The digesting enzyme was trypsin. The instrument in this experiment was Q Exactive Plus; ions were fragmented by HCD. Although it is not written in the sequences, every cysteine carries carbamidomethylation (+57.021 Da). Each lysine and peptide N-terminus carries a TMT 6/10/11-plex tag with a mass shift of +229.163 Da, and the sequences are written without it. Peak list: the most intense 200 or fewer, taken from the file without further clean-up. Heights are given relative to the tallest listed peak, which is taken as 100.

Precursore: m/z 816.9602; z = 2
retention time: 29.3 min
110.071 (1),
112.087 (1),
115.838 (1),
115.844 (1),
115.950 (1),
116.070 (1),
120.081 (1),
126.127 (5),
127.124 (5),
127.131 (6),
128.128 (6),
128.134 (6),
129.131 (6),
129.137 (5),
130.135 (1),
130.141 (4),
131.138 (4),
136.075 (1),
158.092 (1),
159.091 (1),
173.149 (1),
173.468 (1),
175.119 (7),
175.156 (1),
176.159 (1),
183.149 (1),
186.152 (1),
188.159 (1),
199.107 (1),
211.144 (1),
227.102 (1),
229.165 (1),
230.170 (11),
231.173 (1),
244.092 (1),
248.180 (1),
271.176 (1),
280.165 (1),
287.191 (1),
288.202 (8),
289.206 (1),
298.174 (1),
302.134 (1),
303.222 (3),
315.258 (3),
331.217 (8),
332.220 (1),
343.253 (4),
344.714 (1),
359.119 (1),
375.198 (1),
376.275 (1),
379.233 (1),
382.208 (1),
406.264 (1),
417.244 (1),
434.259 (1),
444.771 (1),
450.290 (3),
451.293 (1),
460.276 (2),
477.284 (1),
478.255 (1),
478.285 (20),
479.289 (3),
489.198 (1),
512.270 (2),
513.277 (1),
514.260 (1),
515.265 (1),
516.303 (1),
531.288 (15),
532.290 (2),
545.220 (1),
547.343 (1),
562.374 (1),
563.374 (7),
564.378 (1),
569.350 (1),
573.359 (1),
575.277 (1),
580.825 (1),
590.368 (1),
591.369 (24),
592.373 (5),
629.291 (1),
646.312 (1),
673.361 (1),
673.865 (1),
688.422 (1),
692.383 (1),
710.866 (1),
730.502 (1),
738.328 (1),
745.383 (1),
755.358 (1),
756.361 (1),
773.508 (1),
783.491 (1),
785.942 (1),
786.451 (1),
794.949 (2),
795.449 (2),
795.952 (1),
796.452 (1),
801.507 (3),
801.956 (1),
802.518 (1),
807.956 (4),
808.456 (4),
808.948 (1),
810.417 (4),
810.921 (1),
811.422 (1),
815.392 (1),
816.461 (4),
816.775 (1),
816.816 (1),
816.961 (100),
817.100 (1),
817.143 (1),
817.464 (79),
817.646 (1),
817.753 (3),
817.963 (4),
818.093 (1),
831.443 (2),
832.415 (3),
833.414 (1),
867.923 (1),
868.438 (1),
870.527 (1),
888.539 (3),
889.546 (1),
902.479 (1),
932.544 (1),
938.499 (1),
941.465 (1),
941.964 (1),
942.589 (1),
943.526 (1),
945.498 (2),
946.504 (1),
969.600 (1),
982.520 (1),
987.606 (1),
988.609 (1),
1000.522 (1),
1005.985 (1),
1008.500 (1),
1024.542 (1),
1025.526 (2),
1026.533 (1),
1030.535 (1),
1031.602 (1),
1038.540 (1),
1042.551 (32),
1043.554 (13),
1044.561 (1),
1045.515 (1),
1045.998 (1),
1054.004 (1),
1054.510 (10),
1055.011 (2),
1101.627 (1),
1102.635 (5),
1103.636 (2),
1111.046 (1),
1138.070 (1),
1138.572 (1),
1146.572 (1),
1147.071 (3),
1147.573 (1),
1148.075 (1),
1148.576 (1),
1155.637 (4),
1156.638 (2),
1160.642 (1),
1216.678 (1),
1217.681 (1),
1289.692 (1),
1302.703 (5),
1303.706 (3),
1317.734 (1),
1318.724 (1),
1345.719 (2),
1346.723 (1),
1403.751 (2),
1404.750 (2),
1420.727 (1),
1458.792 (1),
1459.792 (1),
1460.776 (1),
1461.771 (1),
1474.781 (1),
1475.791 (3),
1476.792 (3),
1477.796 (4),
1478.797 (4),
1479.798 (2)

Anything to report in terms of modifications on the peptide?
None.

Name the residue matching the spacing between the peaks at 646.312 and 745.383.
Delta = 99.071; match: valine (V) (residue mass 99.068).

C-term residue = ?
R, arginine.

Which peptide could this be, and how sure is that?
TFIPLSVDNELR
Confidence in the match: 99%

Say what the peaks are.
112.087 [imm R-NH3]; 120.081 [imm F]; 126.127 [reporter]; 127.124 [reporter]; 127.131 [reporter]; 128.128 [reporter]; 128.134 [reporter]; 129.131 [reporter]; 129.137 [reporter]; 130.135 [reporter]; 130.141 [reporter]; 131.138 [reporter]; 158.092 [y(1)-NH3]; 175.119 [y(1)]; 183.149 [internal IP-CO]; 211.144 [internal IP]; 230.170 [whole tag]; 231.173 [whole tag isotope]; 244.092 [internal NE]; 271.176 [y(2)-NH3]; 280.165 [internal PLS-H2O]; 288.202 [y(2)]; 289.206 [y(2) isotope]; 298.174 [internal PLS]; 302.134 [internal SVD]; 303.222 [a(1)]; 331.217 [b(1)]; 332.220 [b(1) isotope]; 359.119 [internal DNE]; 417.244 [y(3)]; 450.290 [a(2)]; 451.293 [a(2) isotope]; 460.276 [b(2)-H2O]; 478.285 [b(2)]; 479.289 [b(2) isotope]; 512.270 [internal PLSVD]; 513.277 [y(4)-H2O]; 514.260 [y(4)-NH3]; 515.265 [y(4)-NH3 isotope]; 531.288 [y(4)]; 532.290 [y(4) isotope]; 563.374 [a(3)]; 564.378 [a(3) isotope]; 573.359 [b(3)-H2O]; 591.369 [b(3)]; 592.373 [b(3) isotope]; 629.291 [y(5)-NH3]; 646.312 [y(5)]; 688.422 [b(4)]; 745.383 [y(6)]; 773.508 [a(5)]; 783.491 [b(5)-H2O]; 801.507 [b(5)]; 802.518 [b(5) isotope]; 807.956 [precursor-H2O 2+]; 808.456 [precursor-H2O 2+ isotope]; 816.961 [precursor 2+]; 817.464 [precursor 2+ isotope]; 817.963 [precursor 2+ 2nd isotope]; 832.415 [y(7)]; 833.414 [y(7) isotope]; 870.527 [b(6)-H2O]; 888.539 [b(6)]; 889.546 [b(6) isotope]; 945.498 [y(8)]; 946.504 [y(8) isotope]; 969.600 [b(7)-H2O]; 987.606 [b(7)]; 988.609 [b(7) isotope]; 1024.542 [y(9)-H2O]; 1025.526 [y(9)-NH3]; 1026.533 [y(9)-NH3 isotope]; 1042.551 [y(9)]; 1043.554 [y(9) isotope]; 1044.561 [y(9) 2nd isotope]; 1102.635 [b(8)]; 1103.636 [b(8) isotope]; 1155.637 [y(10)]; 1156.638 [y(10) isotope]; 1216.678 [b(9)]; 1217.681 [b(9) isotope]; 1302.703 [y(11)]; 1303.706 [y(11) isotope]; 1345.719 [b(10)]; 1346.723 [b(10) isotope]; 1458.792 [b(11)]; 1459.792 [b(11) isotope]
Another precursor seems to contribute: LPEFDAQMEEVKAEAER [z=3] - 375.198 [y(3)]; 569.350 [b(3)]; 575.277 [y(5)]; 831.443 [b(5)]; 902.479 [b(6)]; 1030.535 [b(7)]; 1031.602 [y(7)]; 1160.642 [y(8)]; 1289.692 [y(9)]; 1420.727 [y(10)]